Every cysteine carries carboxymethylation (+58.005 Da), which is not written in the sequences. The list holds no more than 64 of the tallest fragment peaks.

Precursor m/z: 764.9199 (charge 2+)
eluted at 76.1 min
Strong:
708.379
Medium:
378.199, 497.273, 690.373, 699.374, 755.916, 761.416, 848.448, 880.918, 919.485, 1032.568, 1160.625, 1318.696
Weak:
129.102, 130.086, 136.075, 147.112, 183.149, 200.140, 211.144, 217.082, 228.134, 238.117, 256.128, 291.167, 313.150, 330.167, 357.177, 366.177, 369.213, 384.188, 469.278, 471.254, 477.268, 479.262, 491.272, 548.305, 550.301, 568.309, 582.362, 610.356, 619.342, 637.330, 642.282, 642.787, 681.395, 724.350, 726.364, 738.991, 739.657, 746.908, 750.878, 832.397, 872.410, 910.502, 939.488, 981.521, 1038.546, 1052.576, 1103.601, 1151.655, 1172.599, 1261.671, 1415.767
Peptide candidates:
1. IPGTGALASAAAAVSGSK - 0.99
Mods: none | Molecular formula: C65H113N19O23 | Monoisotopic mass: 1527.8257 Da | Mass error: -0.3 ppm | Matched intensity: 81% | Bonds covered: 16 of 17 | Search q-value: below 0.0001 | Neutral mass: 1527.825 Da | Residues whose order the peaks leave open: G16-S17
Ion assignments: 708.379 [y17^2], 919.485 [y11], 848.448 [y10], 1032.568 [y12], 755.916 [prec-H2O^2], 1318.696 [y16], 1160.625 [y14], 699.374 [y17-H2O^2], 378.199 [y4], 497.273 [b6], 761.416 [y9], 690.373 [y8], 1103.601 [y13], 384.188 [int PGTGA], 548.305 [y6], 619.342 [y7], 610.356 [b7], 479.262 [b6-H2O], 477.268 [y5], 469.278 [a6], 183.149 [a2], 681.395 [b8], 291.167 [y3], 1261.671 [y15], 369.213 [b4], 211.144 [b2], 129.102 [y1-H2O], 256.128 [int PGT], 582.362 [a7], 1052.576 [b13], 147.112 [y1], 130.086 [y1-NH3], 313.150 [int PGTG], 238.117 [int PGT-H2O], 910.502 [b11]

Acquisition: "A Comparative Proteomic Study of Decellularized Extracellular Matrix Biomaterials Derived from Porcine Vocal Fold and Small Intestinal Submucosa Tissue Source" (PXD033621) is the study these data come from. Species: Sus scrofa. Protein digestion was performed with trypsin. Instrument of acquisition: Orbitrap Fusion.